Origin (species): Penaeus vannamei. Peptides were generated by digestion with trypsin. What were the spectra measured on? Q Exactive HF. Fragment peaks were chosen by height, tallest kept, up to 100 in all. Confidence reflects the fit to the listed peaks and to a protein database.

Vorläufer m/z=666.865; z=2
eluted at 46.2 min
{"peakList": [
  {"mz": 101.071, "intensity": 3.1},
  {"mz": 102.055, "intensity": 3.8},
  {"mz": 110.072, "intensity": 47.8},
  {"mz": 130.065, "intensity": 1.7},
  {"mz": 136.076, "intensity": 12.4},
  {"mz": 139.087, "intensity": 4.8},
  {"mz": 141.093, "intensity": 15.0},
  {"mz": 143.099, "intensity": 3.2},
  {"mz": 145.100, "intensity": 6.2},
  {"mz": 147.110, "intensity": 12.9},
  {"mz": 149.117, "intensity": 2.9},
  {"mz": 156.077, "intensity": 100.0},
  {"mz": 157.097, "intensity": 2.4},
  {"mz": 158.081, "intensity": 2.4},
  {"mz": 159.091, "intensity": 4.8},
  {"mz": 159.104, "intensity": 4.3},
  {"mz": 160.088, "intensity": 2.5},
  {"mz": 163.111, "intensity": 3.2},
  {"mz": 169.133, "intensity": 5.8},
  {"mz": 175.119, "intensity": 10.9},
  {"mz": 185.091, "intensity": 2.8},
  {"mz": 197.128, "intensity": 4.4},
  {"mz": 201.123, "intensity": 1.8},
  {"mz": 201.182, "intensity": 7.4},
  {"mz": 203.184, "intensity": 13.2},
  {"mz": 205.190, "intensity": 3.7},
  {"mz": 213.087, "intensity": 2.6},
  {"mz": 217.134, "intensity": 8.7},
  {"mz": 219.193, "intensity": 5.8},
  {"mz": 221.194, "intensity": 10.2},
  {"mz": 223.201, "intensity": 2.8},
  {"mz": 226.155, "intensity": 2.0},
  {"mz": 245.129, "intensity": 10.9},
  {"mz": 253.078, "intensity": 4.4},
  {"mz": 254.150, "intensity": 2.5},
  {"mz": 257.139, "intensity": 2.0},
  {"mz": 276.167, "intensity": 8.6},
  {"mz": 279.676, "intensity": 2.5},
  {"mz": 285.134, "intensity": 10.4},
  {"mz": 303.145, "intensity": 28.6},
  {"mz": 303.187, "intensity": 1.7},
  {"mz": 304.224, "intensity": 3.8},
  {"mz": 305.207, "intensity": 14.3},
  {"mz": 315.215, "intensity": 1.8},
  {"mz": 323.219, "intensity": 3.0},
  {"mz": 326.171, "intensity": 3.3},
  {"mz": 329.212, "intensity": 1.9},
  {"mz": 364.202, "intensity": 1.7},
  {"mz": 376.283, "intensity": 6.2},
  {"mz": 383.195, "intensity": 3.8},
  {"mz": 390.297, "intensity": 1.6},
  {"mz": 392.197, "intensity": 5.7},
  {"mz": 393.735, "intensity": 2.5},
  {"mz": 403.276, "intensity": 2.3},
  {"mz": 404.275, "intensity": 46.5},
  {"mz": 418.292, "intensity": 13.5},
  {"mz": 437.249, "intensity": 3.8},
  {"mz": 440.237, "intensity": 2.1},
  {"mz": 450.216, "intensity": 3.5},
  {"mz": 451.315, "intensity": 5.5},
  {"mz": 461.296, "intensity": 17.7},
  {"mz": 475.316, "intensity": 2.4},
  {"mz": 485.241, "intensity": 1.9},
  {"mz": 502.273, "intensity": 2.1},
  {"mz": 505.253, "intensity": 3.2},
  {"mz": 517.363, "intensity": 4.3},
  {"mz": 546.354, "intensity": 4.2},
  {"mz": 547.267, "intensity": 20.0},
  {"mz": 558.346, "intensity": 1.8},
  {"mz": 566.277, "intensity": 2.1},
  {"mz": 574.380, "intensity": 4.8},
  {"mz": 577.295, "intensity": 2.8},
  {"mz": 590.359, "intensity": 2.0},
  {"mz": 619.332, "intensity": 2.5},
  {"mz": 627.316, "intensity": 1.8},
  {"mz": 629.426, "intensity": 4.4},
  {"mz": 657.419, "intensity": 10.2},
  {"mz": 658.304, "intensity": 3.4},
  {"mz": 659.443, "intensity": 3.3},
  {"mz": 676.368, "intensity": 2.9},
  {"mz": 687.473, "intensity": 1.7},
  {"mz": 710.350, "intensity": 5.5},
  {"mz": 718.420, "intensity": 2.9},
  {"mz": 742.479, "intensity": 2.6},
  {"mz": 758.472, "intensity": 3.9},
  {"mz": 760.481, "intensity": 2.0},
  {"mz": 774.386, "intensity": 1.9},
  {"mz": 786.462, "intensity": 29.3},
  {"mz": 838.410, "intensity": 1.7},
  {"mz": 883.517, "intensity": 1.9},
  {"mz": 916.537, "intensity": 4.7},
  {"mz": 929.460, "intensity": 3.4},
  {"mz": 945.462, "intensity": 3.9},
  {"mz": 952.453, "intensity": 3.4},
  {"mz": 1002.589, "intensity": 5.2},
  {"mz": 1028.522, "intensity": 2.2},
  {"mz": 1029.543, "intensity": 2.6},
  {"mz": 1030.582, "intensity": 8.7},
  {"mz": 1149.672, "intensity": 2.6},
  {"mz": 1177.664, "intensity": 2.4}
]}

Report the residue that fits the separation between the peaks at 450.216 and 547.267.
The residue mass of proline (P) is 97.053, which matches the gap of 97.051.

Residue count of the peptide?
Residue count: 9.

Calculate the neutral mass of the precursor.
1331.715 Da. Working: subtract the proton mass 1.00728 from the m/z, then multiply by 2.

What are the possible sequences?
[iTRAQ8plex]-VGPVEPFFH (prob. 99%)

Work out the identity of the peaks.
156.077 → y1
110.072 → immonium H
404.275 → b1
786.462 → b5
303.145 → y2
547.267 → y4
461.296 → b2
245.129 → int. PF
285.134 → y2-H2O
657.419 → b4
1030.582 → b7
217.134 → int. PF-CO
376.283 → a1
169.133 → int. PV-CO
392.197 → int. PFF
1002.589 → a7
629.426 → a4
197.128 → int. PV
758.472 → a5
102.055 → immonium E
383.195 → int. GPVE
450.216 → y3
658.304 → y5-H2O
929.460 → y8
326.171 → int. PVE
254.150 → int. GPV
1177.664 → b8
883.517 → b6
558.346 → b3

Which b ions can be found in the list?
b1, b2, b3, b4, b5, b6, b7 and b8.